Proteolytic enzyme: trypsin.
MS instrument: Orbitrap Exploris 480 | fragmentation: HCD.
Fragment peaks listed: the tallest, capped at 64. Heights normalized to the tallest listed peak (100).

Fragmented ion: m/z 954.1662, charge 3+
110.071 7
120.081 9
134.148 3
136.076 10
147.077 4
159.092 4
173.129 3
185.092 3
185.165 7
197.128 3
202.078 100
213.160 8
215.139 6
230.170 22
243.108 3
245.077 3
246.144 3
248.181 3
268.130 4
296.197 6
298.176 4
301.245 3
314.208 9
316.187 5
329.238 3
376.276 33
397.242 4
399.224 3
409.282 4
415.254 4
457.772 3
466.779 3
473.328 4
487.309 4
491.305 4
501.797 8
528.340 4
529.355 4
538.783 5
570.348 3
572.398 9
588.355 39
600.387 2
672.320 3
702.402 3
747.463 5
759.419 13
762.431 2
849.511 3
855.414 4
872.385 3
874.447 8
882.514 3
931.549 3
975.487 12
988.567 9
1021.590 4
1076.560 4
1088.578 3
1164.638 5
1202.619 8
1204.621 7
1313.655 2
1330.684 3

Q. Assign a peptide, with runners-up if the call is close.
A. VITLTPSTIASDMSIQGGLTDGNPDK[+229.1629]
Probability: 99%

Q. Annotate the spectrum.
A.
a2+ 185.165
b2+ 213.160
whole tag 230.170
int QGG 243.108
b3-H2O+ 296.197
int TLT-H2O 298.176
b3+ 314.208
int TLT 316.187
y1+ 376.276
int LTPS 399.224
b4-H2O+ 409.282
y2+ 491.305
b5+ 528.340
y3-H2O+ 570.348
y3+ 588.355
y4+ 702.402
y5+ 759.419
y6+ 874.447
y7+ 975.487
y8+ 1088.578
y10+ 1202.619
y11-NH3+ 1313.655
b13+ 1330.684

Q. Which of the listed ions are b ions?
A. b2, b3, b5 and b13.

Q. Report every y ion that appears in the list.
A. y1, y2, y3, y4, y5, y6, y7, y8 and y10.

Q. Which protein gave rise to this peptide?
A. 3-ketoacyl-ACP reductase (EG352_20690, A0AAD0YZP6, Chryseobacterium indologenes), residues 179 to 204 (shared; other genes: 3).

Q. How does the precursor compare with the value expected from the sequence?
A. Using the theoretical m/z of 954.1652, one obtains an error of +1.0 ppm.